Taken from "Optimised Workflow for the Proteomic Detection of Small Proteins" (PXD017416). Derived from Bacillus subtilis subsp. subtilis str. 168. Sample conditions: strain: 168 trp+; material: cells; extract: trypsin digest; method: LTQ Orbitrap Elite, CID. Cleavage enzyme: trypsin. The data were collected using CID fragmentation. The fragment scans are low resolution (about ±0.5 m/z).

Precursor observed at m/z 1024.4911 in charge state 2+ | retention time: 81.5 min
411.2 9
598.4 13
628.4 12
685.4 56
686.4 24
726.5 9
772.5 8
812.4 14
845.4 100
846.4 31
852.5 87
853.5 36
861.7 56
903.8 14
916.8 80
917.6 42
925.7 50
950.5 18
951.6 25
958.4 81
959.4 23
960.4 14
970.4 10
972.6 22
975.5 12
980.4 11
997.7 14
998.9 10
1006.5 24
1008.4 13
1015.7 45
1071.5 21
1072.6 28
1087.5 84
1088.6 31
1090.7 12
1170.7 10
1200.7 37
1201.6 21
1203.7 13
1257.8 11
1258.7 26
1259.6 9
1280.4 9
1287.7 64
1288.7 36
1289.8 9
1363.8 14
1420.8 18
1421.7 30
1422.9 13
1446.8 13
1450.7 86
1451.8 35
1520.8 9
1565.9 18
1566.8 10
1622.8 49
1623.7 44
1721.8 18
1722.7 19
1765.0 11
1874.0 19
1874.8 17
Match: VVQVGDYSLELC(+57.02)GGC(+57.02)HVR - very high, 99%
Calculated monoisotopic mass: 2046.9615 Da
Error: +3.0 ppm
Matched intensity: 65%
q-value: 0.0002
Stretches of unproven order: G14-C15, H16-V17
Fragment annotation:
ion	m/z
y3 +HVR	411.2
y5 +GC(+57.02)	628.4
y6 +G	685.4
y7 +C(+57.02)	845.4
y8 +L	958.4
y9 +E	1087.5
y10 +L	1200.7
y11 +S	1287.7
y12 +Y	1450.7
y13 +D	1565.9
y14 +G	1622.8
y15 +V	1721.8
y15++	861.7
y16++ +Q	925.7
b6	598.4
b10	1090.7
b11 +L	1203.7
b12 +C(+57.02)	1363.8
b13 +G	1420.8
b17	1874.0
b10-H2O	1072.6
precursor-H2O++	1015.7
y6 isotope	686.4
y7 isotope	846.4
y8 isotope	959.4
y9 isotope	1088.6
y10 isotope	1201.6
y11 isotope	1288.7
y12 isotope	1451.8
y13 isotope	1566.8
y14 isotope	1623.7
y15 isotope	1722.7
b17 isotope	1874.8